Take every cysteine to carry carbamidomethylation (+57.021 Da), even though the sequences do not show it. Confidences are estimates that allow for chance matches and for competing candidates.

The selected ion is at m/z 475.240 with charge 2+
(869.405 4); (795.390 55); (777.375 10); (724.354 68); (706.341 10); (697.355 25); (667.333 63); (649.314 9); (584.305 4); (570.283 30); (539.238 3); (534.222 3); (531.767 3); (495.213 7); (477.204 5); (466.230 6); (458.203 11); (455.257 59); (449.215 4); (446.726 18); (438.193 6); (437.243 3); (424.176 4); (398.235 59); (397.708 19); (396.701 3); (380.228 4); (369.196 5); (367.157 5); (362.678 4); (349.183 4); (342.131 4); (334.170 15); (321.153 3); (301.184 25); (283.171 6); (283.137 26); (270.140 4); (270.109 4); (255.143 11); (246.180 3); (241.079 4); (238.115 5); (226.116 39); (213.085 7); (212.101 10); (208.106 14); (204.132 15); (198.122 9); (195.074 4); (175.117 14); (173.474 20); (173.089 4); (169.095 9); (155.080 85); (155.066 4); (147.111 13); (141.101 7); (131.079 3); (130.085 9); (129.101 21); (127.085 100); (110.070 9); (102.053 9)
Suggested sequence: GPAGPN[+0.9840]GPPGK, very strong
PTMs: deamidation on N6 | Formula: C41H64N12O14 | Theoretical neutral mass: 948.4665 Da | Bond coverage: 10 of 10 | Precursor neutral mass: 948.465 Da
Peak annotations:
mz,ion
127.085,a2
129.101,y1-H2O
130.085,y1-NH3
141.101,int(PA-CO)
147.111,y1
155.080,b2
169.095,int(PA)
198.122,a3
204.132,y2
208.106,b3-H2O
213.085,int(PN[+0.9840])
226.116,b3
255.143,a4
283.137,b4
283.171,y3-H2O
301.184,y3
334.170,y7(2+)
362.678,y8(2+)
367.157,int(PN[+0.9840]GP)
398.235,y4
438.193,int(PAGPN[+0.9840])
446.726,y10(2+)
455.257,y5
466.230,precursor-H2O(2+)
477.204,b6-H2O
495.213,b6
534.222,b7-H2O
570.283,y6
667.333,y7
724.354,y8
795.390,y9

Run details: Sample source (organism): Labeo rohita. Conditions of this sample: material: intestine tissue; treatment: vehicle (PBS injection); time: 48 hours post infection. Proteins were cut into peptides with trypsin. Peptides were fragmented with HCD and the spectra were recorded on Orbitrap Fusion.